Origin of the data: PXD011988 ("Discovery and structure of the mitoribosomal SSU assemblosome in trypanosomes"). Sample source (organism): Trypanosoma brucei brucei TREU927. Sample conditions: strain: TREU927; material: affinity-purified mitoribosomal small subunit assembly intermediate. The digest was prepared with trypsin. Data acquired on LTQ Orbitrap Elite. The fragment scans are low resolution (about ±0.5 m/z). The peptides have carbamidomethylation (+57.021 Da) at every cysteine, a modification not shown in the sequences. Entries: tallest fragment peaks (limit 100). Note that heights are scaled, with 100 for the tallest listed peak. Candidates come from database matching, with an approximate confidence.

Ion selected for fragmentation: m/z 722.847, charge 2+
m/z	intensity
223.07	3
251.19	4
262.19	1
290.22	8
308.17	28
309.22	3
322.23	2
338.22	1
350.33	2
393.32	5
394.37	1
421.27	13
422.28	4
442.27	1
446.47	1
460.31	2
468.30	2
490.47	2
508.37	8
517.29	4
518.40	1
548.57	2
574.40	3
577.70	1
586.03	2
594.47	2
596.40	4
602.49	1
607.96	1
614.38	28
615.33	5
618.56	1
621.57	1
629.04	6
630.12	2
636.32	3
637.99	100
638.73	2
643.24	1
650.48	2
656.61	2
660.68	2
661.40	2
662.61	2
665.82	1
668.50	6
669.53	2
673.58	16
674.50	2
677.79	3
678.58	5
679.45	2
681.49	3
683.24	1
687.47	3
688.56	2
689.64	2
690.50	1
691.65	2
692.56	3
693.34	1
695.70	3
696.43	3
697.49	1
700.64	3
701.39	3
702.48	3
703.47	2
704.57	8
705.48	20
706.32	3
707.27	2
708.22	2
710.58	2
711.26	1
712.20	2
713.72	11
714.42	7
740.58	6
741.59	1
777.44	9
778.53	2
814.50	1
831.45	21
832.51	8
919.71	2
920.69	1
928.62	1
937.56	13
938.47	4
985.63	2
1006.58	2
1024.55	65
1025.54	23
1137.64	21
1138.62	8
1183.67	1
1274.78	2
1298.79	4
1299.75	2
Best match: VAHISCYPGPTDK (99%)
Elemental formula: C63H97N17O20S
Monoisotopic mass: 1443.6816 Da
Explained intensity: 72%
Bonds covered: 10 of 12
Source protein: Ribosomal protein L22p/L17e (Tb07.13M20.680, Q57Y86)
Protein positions: 198-210
Species: Trypanosoma brucei
Precursor neutral mass: 1443.679 Da
Stretches of unproven order: P10-D12
Fragment matches: 290.22 is b3-H2O+ | 308.17 is b3+ | 393.32 is a4+ | 421.27 is b4+ | 422.28 is b4+ M+1 | 490.47 is b5-H2O+ | 508.37 is b5+ | 517.29 is y5+ | 518.40 is y5+ M+1 | 596.40 is y6-H2O+ | 614.38 is y6+ | 615.33 is y6+ M+1 | 637.99 is y11++ | 668.50 is b6+ | 669.53 is b6+ M+1 | 673.58 is y12++ | 713.72 is precursor-H2O++ | 777.44 is y7+ | 778.53 is y7+ M+1 | 831.45 is b7+ | 832.51 is b7+ M+1 | 937.56 is y8+ | 938.47 is y8+ M+1 | 985.63 is b9+ | 1006.58 is y9-H2O+ | 1024.55 is y9+ | 1025.54 is y9+ M+1 | 1137.64 is y10+ | 1138.62 is y10+ M+1 | 1274.78 is y11+ | 1298.79 is b12+ | 1299.75 is b12+ M+1